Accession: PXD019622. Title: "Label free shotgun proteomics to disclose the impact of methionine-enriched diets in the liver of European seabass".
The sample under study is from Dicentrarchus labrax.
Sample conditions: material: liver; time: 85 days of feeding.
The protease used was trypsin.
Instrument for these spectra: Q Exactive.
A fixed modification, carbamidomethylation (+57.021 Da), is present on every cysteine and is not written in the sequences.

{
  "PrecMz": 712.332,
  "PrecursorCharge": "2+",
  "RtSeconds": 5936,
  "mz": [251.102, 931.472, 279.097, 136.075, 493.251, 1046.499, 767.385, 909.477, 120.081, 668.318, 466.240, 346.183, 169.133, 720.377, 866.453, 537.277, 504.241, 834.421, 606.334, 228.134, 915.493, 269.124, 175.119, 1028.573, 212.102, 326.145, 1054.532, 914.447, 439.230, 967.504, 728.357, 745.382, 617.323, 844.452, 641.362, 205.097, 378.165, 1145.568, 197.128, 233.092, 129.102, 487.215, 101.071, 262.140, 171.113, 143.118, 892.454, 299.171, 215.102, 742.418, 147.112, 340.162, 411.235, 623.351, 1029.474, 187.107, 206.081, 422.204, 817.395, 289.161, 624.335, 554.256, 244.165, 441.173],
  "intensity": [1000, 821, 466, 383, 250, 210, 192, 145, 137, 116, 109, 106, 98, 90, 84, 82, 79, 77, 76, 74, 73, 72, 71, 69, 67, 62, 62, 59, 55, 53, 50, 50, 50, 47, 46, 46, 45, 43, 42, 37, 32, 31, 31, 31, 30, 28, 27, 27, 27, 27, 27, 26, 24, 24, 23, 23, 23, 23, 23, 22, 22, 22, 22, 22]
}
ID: DYVDPNNIFGNR
Estimated confidence: secure, 99%
Other contenders: -
Modified residues: none; Elemental formula: C62H90N18O21; Calculated mass: 1422.6528 Da; Matched intensity: 70%; Protein match: Alkylglycerone-phosphate synthase (agps, A0A8P4K9Y8); Location: 620-631; Organism: Dicentrarchus labrax; Residues whose order the peaks leave open: D1-Y2
Peak assignments: [(120.08, "immonium F"), (136.08, "immonium Y"), (175.12, "y1"), (187.11, "int VD-CO"), (205.10, "int FG"), (212.10, "int PN"), (215.10, "int VD"), (228.13, "int NI"), (251.10, "a2"), (279.10, "b2"), (289.16, "y2"), (326.15, "int PNN"), (346.18, "y3"), (378.17, "b3"), (439.23, "int PNNI"), (441.17, "int DPNN"), (466.24, "y8^2"), (493.25, "y4"), (606.33, "y5"), (720.38, "y6"), (817.40, "y7-NH3"), (834.42, "y7"), (914.45, "y8-NH3"), (931.47, "y8"), (1029.47, "y9-NH3"), (1046.50, "y9"), (1145.57, "y10")]